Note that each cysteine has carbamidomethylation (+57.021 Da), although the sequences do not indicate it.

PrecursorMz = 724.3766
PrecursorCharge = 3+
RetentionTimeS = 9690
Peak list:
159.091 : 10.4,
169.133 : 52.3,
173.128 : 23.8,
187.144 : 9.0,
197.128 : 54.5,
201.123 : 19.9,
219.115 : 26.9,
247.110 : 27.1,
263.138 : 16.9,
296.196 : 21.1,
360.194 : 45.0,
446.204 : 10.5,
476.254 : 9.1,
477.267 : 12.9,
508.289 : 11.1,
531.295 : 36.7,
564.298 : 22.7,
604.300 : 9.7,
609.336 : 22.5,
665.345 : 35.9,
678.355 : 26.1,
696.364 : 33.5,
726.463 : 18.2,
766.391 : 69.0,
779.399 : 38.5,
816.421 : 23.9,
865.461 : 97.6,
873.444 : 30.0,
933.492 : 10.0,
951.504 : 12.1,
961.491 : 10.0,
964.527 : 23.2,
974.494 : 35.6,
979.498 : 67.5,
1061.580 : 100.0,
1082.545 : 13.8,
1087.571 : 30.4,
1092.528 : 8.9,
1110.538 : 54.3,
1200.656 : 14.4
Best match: TVVAHTSPWMPVVTTSTQTK [99%]
Modifications: none
Theoretical neutral mass: 2170.1092 Da
Precursor mass error: -0.6 ppm
Source protein: Zinc finger protein 318 (ZNF318, Q5VUA4)
Position in protein: 1328-1347
Protein's organism: Homo sapiens
What each peak is: immonium W (159.091) | int(PV-CO) (169.133) | a2 (173.128) | int(PV) (197.128) | b2 (201.123) | int(PVV) (296.196) | y4 (477.267) | b5 (508.289) | y10^2 (531.295) | y5 (564.298) | b11^2 (604.300) | b6 (609.336) | y6 (665.345) | b7-H2O (678.355) | b7 (696.364) | y7 (766.391) | y8 (865.461) | a9 (951.504) | b9-H2O (961.491) | y9 (964.527) | b9 (979.498) | y10 (1061.580) | a10 (1082.545) | b10-H2O (1092.528) | b10 (1110.538)

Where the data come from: The sample is from Homo sapiens. Conditions of this sample: strain: K562; treatment: none (nuclear proteome); extract: nuclear extract, FASP digest; method: label-free, SAX fractionation; fraction: SAX pH 11. Protease used: trypsin. Fragmentation: HCD.